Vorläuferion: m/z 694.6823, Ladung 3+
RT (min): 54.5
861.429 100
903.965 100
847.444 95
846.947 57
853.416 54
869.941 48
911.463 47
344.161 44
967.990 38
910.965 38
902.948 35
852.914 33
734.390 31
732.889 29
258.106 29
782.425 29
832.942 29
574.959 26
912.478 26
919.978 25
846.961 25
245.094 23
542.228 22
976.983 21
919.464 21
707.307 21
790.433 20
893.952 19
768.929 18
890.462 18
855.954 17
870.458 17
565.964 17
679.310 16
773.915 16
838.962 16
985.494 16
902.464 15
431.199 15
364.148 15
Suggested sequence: [+42.0106]-AMVSEFLKQARFLENQE
Confidence in the match: firm, 99%
Also possible: none found
Mods: acetylation on the N-terminus | Precursor error: -0.1 ppm | Share of listed intensity explained: 60% | Protein match: Annexin A1 (Anxa1, P10107) | Location: 2-18 | Measured neutral mass: 2081.025 Da
Fragment annotation:
  869.941 y(14)++
  919.464 y(15)++
  245.094 b(2)
  344.161 b(3)
  431.199 b(4)
  707.307 b(6)
  782.425 b(13)++
  846.947 b(14)++
  903.965 b(15)++
  967.990 b(16)++
  258.106 y(2)-H2O
  861.429 y(14)-NH3++
  910.965 y(15)-NH3++
  542.228 b(5)-H2O
  773.915 b(13)-NH3++
  679.310 a(6)
  364.148 internal SEF
  847.444 b(14)++ M+1
  911.463 y(15)-NH3++ M+1

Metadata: This one is from Mus musculus. Recorded for this sample: material: kidney; extract: endogenous peptide extract. The peptides were measured without protease digestion. Instrument: timsTOF HT.